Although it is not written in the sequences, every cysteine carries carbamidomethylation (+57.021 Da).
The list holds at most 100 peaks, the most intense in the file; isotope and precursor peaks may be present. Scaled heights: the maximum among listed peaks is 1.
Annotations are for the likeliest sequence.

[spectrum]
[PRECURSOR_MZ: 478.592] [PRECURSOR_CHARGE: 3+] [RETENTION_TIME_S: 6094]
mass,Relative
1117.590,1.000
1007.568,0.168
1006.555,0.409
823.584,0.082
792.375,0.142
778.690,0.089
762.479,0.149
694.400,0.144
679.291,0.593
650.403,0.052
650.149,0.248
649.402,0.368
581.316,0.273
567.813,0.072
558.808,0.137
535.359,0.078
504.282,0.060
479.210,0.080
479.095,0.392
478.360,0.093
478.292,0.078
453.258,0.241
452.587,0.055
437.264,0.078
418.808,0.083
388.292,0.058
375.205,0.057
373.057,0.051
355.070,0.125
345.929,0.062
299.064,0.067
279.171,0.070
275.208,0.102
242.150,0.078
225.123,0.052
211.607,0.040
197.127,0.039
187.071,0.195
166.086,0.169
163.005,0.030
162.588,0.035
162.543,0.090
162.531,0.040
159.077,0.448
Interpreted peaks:
ion	m/z
y2	275.208
y3	388.292
y4	535.359
y5	649.402
y6	762.479
y8	1006.555
y9(2+)	567.813
b2	187.071
y7-H2O(2+)	437.264
y9-NH3	1117.590
y9-H2O(2+)	558.808
a2	159.077
int LQ	242.150
int INF	375.205
y5 M+1	650.403
y8 M+1	1007.568
Best match: DALQDEINFLKK
Chance of being right: 99%
Other candidates: none close
Mods: none
Calculated mass: 1432.7562 Da
Share of listed intensity explained: 49%
Bonds covered: 8 of 11
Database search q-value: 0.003
Protein: Glial fibrillary acidic protein (LOC113046040, A0A6P6JTW5)
Precursor neutral mass: 1432.754 Da
Termini: one end was not made by the enzyme
Stretches of unproven order: D1-A2, D5-E6

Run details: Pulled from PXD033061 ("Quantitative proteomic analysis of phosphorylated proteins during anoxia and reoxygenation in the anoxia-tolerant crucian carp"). The sample originates from Carassius carassius. Digestion was done with trypsin. Note that the instrument was Q Exactive.